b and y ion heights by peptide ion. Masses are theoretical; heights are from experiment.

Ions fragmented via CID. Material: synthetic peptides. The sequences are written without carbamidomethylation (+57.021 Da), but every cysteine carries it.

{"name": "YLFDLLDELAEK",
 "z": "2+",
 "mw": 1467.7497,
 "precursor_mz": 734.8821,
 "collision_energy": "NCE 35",
 "mz_values": [276.155, 277.155, 347.193, 424.223, 460.277, 523.274, 539.250, 589.319, 596.808, 652.334, 653.350, 704.346, 765.418, 817.430, 880.445, 930.514, 1009.488, 1045.541, 1122.572, 1192.610, 1193.609, 1305.694, 1322.651],
 "intensity_values": [3, 19, 5, 5, 7, 1, 15, 14, 20, 22, 7, 100, 37, 56, 9, 34, 5, 34, 8, 53, 47, 3, 8],
 "ann": ["y2", "b2", "y3", "b3", "y4", "y9^2", "b4", "y5", "y10^2", "b5", "y11^2", "y6", "b6", "y7", "b7", "y8", "b8", "y9", "b9", "y10", "b10", "y11", "b11"]}

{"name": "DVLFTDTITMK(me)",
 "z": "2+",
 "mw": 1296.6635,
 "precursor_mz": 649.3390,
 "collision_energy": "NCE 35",
 "mz_values": [215.103, 292.169, 304.178, 328.187, 393.217, 412.215, 475.255, 485.749, 506.301, 542.291, 576.303, 591.826, 607.348, 691.330, 722.375, 792.377, 823.423, 905.461, 970.491, 1006.509, 1083.575, 1137.550],
 "intensity_values": [21, 5, 2, 35, 15, 3, 30, 10, 6, 65, 18, 10, 14, 3, 29, 4, 75, 8, 100, 2, 44, 4],
 "ann": ["b2", "y2", "y5^2", "b3", "y3", "y7^2", "b4", "y8^2", "y4", "y9^2", "b5", "y10^2", "y5", "b6", "y6", "b7", "y7", "b8", "y8", "b9", "y9", "b10"]}

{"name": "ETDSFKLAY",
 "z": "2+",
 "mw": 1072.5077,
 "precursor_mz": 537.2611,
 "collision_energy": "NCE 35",
 "mz_values": [182.081, 231.098, 253.118, 346.124, 366.202, 422.216, 433.157, 446.724, 494.297, 580.225, 641.366, 708.320, 728.398, 821.404, 843.425, 892.441],
 "intensity_values": [100, 5, 34, 2, 11, 2, 5, 9, 71, 5, 30, 4, 11, 18, 21, 62],
 "ann": ["y1", "b2", "y2", "b3", "y3", "y7^2", "b4", "b8^2", "y4", "b5", "y5", "b6", "y6", "b7", "y7", "b8"]}

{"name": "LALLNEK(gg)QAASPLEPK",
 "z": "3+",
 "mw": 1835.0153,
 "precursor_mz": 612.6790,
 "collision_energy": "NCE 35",
 "mz_values": [185.128, 243.650, 244.166, 292.176, 298.213, 335.692, 371.211, 373.208, 411.297, 448.764, 470.759, 486.292, 512.793, 525.340, 548.311, 583.345, 591.828, 627.346, 654.382, 656.349, 670.377, 713.370, 732.414, 741.414, 769.912, 796.936, 812.451, 826.454, 845.462, 861.973, 896.520, 940.510, 1024.579, 1095.616, 1166.653, 1182.648, 1253.685],
 "intensity_values": [5, 2, 9, 3, 14, 2, 4, 2, 8, 4, 5, 3, 15, 7, 13, 41, 11, 4, 8, 5, 34, 30, 1, 34, 26, 8, 25, 100, 2, 7, 6, 5, 1, 1, 1, 1, 1],
 "ann": ["b2", "y4^2", "y2", "y5^2", "b3", "y6^2", "y7^2", "y3", "b4", "b7^2", "y9^2", "y4", "b8^2", "b5", "b9^2", "y5", "y10^2", "b11^2", "b6", "y11^2", "y6", "y12^2", "b13^2", "y7", "y13^2", "b14^2", "y8", "y14^2", "b15^2", "y15^2", "b7", "y9", "b8", "b9", "b10", "y10", "b11"]}

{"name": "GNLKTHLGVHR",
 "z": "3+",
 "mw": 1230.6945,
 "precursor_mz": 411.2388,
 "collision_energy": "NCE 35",
 "mz_values": [172.072, 175.119, 206.127, 234.638, 285.156, 291.180, 312.178, 326.182, 359.709, 382.724, 460.769, 468.268, 474.280, 514.298, 529.299, 530.822, 581.352, 651.357, 718.411, 819.458, 920.531],
 "intensity_values": [13, 14, 2, 4, 5, 47, 27, 25, 7, 32, 5, 100, 46, 2, 28, 42, 27, 49, 2, 2, 1],
 "ann": ["b2", "y1", "y3^2", "y4^2", "b3", "y5^2", "y2", "b6^2", "y6^2", "b7^2", "b9^2", "y4", "y8^2", "b5", "b10^2", "y9^2", "y5", "b6", "y6", "y7", "b9"]}

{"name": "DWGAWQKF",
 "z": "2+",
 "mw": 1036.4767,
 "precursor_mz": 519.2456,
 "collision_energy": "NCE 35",
 "mz_values": [166.086, 294.181, 302.114, 359.135, 422.240, 430.172, 436.706, 461.732, 608.319, 616.251, 679.356, 736.378, 744.310, 872.405],
 "intensity_values": [21, 22, 41, 13, 18, 25, 46, 7, 34, 15, 7, 100, 22, 43],
 "ann": ["y1", "y2", "b2", "b3", "y3", "b4", "b7^2", "y7^2", "y4", "b5", "y5", "y6", "b6", "b7"]}